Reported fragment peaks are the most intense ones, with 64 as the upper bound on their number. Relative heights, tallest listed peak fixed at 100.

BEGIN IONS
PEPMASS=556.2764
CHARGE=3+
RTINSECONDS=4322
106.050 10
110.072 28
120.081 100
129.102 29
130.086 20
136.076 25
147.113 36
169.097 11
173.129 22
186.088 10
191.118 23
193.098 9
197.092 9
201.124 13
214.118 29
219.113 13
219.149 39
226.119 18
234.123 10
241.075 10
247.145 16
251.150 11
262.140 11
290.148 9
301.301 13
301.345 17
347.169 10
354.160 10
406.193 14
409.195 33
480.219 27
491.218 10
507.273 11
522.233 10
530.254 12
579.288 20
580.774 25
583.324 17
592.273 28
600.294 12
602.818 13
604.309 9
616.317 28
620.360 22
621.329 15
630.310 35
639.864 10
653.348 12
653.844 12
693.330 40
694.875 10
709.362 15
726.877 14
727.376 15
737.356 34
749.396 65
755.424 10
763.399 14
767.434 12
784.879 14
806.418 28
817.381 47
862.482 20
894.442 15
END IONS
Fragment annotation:
y1	147.113
y2	262.140
y4	406.193
y5	592.273
y7	817.381
y7++	409.195
b2	247.145
b5	600.294
b6	737.356
y1-H2O	129.102
y1-NH3	130.086
a2	219.149
a6	709.362
int. IHC	354.160
int. IHCH	491.218
imm H	110.072
imm F	120.081
Best match: FVIHCHIPQWGSDK - very high
Mods: none
Calculated mass: 1665.8086 Da
Intensity explained: 37%
Bonds covered: 8 of 13
Observed mass: 1665.807 Da
Residues the ladder does not order: F1-V2, I3-C5, P8-Q9, G11-S12

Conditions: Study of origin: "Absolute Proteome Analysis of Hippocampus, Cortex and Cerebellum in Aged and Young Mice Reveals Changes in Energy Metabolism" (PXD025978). Biological source: Mus musculus. The protein sample was treated with trypsin for digestion. Fragmentation by HCD; spectra measured on Q Exactive HF.